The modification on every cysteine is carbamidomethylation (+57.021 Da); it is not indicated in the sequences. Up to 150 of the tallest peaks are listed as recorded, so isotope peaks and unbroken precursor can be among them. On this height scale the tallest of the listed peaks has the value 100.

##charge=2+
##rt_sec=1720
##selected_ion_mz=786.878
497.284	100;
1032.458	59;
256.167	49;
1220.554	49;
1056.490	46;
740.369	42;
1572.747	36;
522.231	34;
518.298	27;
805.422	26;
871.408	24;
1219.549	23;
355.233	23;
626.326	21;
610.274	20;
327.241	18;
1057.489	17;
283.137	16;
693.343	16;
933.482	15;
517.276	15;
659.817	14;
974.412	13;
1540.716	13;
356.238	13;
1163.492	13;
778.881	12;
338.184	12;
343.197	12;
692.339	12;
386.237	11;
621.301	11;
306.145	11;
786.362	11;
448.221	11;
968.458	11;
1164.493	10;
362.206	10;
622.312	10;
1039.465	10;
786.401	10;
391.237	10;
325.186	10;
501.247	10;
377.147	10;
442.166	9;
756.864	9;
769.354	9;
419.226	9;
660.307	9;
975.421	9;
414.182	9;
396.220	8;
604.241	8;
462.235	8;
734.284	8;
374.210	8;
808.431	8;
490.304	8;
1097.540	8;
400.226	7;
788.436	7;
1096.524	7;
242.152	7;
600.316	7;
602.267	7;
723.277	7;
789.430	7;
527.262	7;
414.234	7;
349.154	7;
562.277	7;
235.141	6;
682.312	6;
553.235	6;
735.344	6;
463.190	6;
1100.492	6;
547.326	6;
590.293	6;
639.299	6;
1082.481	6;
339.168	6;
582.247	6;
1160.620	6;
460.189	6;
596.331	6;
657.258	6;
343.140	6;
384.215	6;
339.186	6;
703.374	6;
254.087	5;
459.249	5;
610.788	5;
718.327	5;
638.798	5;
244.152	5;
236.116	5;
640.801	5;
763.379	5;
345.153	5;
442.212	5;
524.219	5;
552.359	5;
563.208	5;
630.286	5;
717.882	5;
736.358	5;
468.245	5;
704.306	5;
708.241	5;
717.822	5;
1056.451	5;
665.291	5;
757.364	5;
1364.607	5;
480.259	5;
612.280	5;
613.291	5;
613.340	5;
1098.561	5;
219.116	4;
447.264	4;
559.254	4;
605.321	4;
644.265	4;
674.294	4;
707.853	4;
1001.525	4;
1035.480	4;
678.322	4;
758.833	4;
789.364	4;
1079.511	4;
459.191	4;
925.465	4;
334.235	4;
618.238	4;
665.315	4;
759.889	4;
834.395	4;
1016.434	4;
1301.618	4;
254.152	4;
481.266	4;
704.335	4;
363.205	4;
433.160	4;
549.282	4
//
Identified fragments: 362.206: y3 +TNK; 522.231: y4 +C; 621.301: y5 +V; 692.339: y6 +A; 805.422: y7 +L; 933.482: y8 +Q; 219.116: b2 +FA; 306.145: b3 +S; 1079.511: y9-NH3; 704.335: y13-H2O 2+; 1572.747: prec; 363.205: y3 iso1
Interpretation: FASNGYQLAVCTNK - 90%
Molecular formula: C68H105N19O22S
Cleavages seen: 8 of 13
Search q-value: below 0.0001
Observed mass: 1571.741 Da
Order not fixed by the main ion series: F1-A2, N4-Y6, T12-K14
Another precursor seems to contribute: AALVYGQMNEPPGAR (2+), giving 256.167: b3; 355.233: b4; 497.284: y5; 518.298: b5; 626.326: y6; 703.374: b7; 740.369: y7; 871.408: y8; 1056.490: y10; 1219.549: y11

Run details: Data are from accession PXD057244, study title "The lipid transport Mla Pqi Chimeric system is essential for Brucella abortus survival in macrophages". The sample derives from Brucella abortus. Enzymatic digestion was performed using trypsin. Instrument: timsTOF Pro.